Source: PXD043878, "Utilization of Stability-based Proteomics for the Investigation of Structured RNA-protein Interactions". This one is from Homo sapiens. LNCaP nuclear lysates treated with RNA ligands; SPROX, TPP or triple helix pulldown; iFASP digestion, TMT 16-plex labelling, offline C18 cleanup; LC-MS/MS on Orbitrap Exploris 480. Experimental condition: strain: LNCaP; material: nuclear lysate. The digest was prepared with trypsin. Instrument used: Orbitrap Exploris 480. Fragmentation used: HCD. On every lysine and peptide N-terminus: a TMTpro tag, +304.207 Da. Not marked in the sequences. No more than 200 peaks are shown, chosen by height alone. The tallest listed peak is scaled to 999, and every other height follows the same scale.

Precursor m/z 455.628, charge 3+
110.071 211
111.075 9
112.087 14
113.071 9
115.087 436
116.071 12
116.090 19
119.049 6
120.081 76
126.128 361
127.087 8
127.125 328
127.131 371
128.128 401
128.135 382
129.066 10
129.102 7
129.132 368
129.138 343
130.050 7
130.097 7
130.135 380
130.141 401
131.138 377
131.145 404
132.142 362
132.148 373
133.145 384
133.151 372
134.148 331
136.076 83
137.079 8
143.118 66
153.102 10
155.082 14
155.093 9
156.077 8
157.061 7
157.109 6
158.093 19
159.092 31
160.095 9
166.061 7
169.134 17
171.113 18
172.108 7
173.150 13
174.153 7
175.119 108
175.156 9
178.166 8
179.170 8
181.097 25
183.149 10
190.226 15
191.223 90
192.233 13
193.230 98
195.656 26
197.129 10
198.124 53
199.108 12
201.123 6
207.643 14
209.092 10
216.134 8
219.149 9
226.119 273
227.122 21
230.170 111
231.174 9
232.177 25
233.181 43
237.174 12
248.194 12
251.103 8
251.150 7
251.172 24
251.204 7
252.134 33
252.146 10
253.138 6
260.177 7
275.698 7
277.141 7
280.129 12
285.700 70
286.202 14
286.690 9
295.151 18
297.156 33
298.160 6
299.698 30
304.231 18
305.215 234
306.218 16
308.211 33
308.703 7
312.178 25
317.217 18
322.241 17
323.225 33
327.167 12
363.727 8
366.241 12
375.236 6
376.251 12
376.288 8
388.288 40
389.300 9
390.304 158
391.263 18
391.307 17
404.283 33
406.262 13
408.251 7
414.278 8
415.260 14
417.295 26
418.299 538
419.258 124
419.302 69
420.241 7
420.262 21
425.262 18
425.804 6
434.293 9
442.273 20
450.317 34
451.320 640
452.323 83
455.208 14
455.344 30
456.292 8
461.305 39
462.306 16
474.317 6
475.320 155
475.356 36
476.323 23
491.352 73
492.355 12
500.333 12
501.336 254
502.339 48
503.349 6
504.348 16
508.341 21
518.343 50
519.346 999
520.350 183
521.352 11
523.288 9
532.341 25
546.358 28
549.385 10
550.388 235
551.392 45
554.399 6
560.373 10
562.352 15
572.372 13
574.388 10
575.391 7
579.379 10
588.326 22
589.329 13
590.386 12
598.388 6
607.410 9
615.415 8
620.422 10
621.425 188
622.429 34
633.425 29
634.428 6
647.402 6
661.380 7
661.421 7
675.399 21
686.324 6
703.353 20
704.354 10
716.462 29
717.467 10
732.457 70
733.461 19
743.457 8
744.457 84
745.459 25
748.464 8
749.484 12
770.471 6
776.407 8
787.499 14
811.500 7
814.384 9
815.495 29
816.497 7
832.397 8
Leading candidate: LTPQAVK, 0.99
Mods: only the fixed ones
Elemental formula: C50[13C]14H111N11[15N]4O16
Protein match: Eukaryotic translation initiation factor 2 subunit 1 (EIF2S1, P05198)
Organism: Homo sapiens
Order taken from the database: none
Peaks accounted for: tag reporter (126.128), tag reporter (127.125), tag reporter (127.131), tag reporter (128.128), tag reporter (128.135), tag reporter (129.132), tag reporter (129.138), tag reporter (130.135), tag reporter (130.141), tag reporter (131.138), tag reporter (131.145), tag reporter (132.142), tag reporter (132.148), tag reporter (133.145), tag reporter (133.151), tag reporter (134.148), AV-CO internal (143.118), AV internal (171.113), TP-H2O internal (181.097), PQ-CO internal (198.124), TP internal (199.108), PQ internal (226.119), PQ internal isotope (227.122), y_2 2+ (275.698), PQA internal (297.156), PQA internal isotope (298.160), cleaved tag (305.215), cleaved tag isotope (306.218), TPQ internal (327.167), a_1 (390.304), a_1 isotope (391.307), y_5-NH3 2+ (415.260), b_1 (418.299), b_1 isotope (419.302), y_1-NH3 (434.293), y_1 (451.320), y_1 isotope (452.323), a_2 (491.352), a_2 isotope (492.355), b_2-H2O (501.336), b_2-H2O isotope (502.339), b_2 (519.346), b_2 isotope (520.350), b_2 2nd isotope (521.352), y_2 (550.388), y_2 isotope (551.392), b_3-H2O (598.388), y_3 (621.425), y_3 isotope (622.429), a_4 (716.462), a_4 isotope (717.467), y_4-NH3 (732.457), y_4-NH3 isotope (733.461), b_4 (744.457), b_4 isotope (745.459), y_4 (749.484), a_5 (787.499), b_5 (815.495), b_5 isotope (816.497)